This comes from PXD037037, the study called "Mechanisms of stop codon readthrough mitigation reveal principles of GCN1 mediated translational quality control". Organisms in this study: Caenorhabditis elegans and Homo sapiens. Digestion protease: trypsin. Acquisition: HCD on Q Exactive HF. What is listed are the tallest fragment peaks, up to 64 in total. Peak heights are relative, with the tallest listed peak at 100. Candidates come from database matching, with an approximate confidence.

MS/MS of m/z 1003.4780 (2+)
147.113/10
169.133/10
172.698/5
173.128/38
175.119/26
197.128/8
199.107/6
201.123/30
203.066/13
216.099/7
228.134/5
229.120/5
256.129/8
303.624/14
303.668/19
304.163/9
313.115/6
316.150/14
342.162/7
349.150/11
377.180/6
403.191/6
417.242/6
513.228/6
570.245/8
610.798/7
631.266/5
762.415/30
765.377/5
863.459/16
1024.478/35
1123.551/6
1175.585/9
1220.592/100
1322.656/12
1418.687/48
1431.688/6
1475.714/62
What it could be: unidentified
Neutral mass: 2004.941 Da